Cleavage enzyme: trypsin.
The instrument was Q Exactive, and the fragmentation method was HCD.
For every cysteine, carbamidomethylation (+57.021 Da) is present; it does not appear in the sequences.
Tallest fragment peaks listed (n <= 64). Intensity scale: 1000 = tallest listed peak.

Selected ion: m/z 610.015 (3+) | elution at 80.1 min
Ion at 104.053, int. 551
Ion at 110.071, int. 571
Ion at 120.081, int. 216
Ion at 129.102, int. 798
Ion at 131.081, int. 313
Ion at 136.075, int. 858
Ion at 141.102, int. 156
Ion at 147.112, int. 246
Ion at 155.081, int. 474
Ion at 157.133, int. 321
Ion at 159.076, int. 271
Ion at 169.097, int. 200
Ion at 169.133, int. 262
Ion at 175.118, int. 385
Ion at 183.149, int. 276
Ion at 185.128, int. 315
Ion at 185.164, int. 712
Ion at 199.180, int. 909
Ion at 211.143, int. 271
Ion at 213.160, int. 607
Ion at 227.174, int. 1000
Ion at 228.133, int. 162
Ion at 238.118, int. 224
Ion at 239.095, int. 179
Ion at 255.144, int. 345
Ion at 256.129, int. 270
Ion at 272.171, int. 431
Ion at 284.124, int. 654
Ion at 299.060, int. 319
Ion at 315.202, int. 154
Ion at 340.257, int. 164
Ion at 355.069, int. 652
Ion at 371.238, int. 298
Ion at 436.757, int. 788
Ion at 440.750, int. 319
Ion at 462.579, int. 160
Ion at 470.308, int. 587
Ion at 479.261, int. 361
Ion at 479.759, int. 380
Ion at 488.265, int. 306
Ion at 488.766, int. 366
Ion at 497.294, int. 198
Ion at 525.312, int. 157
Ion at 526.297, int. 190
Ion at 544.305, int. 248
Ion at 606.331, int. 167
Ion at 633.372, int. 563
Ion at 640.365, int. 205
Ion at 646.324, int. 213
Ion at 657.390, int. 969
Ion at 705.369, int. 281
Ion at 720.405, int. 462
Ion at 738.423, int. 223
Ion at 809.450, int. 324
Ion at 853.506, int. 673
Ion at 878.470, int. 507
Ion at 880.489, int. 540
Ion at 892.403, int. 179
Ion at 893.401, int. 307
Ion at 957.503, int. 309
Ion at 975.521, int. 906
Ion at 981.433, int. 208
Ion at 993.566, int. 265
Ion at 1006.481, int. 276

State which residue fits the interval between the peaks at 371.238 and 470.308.
Subtraction gives 99.070, which matches the residue mass of valine (V) (99.068).

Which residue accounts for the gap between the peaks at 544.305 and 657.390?
The distance between the peaks is 113.085, which fits the residue mass of leucine or isoleucine (L/I), 113.084.

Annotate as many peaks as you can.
[(175.118, "y(1) +R"), (272.171, "y(2) +P"), (371.238, "y(3) +V"), (470.308, "y(4) +V"), (633.372, "y(5) +Y"), (720.405, "y(6) +S"), (878.470, "y(8) +GT"), (975.521, "y(9) +P"), (488.265, "y(9)(2+)"), (544.305, "b(5)"), (657.390, "b(6) +L"), (853.506, "b(8) +PV"), (255.144, "y(2)-17"), (957.503, "y(9)-18"), (479.261, "y(9)-18(2+)"), (211.143, "b(2)-17"), (526.297, "b(5)-18"), (640.365, "b(6)-17"), (238.118, "int(PGT-18)"), (256.129, "int(PGT)"), (136.075, "imm. Y"), (479.759, "y(9)-18(2+) M+1"), (488.766, "y(9)(2+) M+1")]

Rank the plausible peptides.
- KVTQSLPVPGTSYVVPR (prob. 99%)